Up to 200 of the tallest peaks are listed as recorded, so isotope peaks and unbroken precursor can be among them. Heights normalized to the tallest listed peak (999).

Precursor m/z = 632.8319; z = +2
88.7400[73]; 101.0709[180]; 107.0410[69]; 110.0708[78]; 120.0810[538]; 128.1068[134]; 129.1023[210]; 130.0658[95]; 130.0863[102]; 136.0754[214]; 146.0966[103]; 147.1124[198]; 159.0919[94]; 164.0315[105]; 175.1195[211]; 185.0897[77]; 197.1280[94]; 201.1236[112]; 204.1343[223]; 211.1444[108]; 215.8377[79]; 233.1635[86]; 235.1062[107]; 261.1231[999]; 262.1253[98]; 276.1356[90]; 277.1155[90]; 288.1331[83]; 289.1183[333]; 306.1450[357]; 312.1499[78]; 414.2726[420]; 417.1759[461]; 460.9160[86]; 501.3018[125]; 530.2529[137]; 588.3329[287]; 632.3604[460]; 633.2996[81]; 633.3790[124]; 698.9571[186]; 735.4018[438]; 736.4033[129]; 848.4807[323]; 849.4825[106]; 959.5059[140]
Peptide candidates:
1. [Delta:H(2)C(2)]-DFQLFSSPLGK - 0.85
PTMs: an acetaldehyde adduct on the N-terminus
Error: -0.5 ppm
Share of listed intensity explained: 65%
Backbone bonds with an ion: 8 of 10
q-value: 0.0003
Source protein: Serotransferrin (Tf, Q921I1)
Measured neutral mass: 1263.649 Da
Order taken from the database: D1-F2, P8-L9
Annotation: immonium Q = 101.0709; immonium F = 120.0810; y1-H2O = 129.1023; y1-NH3 = 130.0863; y1 = 147.1124; SP internal = 185.0897; y2 = 204.1343; PL internal = 211.1444; FS internal = 235.1062; a2 = 261.1231; a2 isotope = 262.1253; FQ internal = 276.1356; b2 = 289.1183; y4 = 414.2726; b3 = 417.1759; y5 = 501.3018; b4 = 530.2529; y6 = 588.3329; y7 = 735.4018; y7 isotope = 736.4033; y8 = 848.4807; y8 isotope = 849.4825; y9-NH3 = 959.5059

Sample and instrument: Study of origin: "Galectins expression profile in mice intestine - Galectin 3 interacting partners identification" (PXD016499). The sample is from Mus musculus. Experimental condition: strain: C57BL/6; material: jejunum enterocytes. Proteins were cut into peptides with trypsin. Frag. method: HCD.